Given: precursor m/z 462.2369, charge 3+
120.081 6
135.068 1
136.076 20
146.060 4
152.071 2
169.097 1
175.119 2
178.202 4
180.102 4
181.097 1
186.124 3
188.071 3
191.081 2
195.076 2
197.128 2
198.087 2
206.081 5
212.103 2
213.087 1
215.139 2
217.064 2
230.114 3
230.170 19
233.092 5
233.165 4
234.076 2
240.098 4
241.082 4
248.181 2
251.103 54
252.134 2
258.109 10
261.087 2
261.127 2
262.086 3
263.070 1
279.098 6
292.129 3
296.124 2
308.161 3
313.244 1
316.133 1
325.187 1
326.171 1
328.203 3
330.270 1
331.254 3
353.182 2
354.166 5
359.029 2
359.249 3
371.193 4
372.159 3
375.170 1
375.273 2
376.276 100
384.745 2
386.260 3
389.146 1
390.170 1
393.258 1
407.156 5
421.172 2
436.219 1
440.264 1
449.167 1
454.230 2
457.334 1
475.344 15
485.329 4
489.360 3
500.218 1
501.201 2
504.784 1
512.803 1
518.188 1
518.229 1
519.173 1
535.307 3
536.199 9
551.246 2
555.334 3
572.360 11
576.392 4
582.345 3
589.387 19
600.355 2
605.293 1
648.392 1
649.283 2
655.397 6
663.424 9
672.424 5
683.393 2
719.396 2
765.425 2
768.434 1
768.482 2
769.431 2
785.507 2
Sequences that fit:
  DYQELM(ox)NVK(tmt), probability 0.99
Elemental formula: C57[13C]4H98N13[15N]O20S | Monoisotopic mass: 1383.6907 Da | Precursor error: -1.3 ppm | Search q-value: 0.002 | Organism: Homo sapiens
Annotation:
- 376.276: y1
- 251.103: a2
- 136.076: Imm-Y
- 230.170: intact tag
- 589.387: y3
- 475.344: y2
- 572.360: y3-17
- 258.109: QE internal
- 536.199: b4
- 279.098: b2
- 407.156: b3
- 672.424: y4-64
- 240.098: QE-18 internal
- 371.193: QEL internal
- 262.086: M(ox)N internal
- 372.159: ELM(ox)-18 internal
- 230.114: QE-28 internal
- 292.129: YQ internal
- 359.249: y1-17
- 353.182: QEL-18 internal
- 649.283: b5
- 261.087: b2-18
- 785.507: y5-64
- 261.127: LM(ox) internal
- 421.172: YQE internal
- 719.396: y4-17
- 389.146: b3-18
- 519.173: b4-17
- 457.334: y2-18
- 518.229: QELM(ox) internal
- 518.188: b4-18
- 390.170: ELM(ox) internal
- 375.170: LM(ox)N internal

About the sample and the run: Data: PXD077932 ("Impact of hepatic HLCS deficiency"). Sample source (organism): Mus musculus. Recorded for this sample: run type: fraction series; material: liver; genotype: Hlcs floxed; time: 24 h fasted; tmt mix: eGFP-injected control and iCre-injected Hlcs liver knockout; fraction: 8. The digestion used trypsin. Acquired on Orbitrap Fusion Lumos with HCD.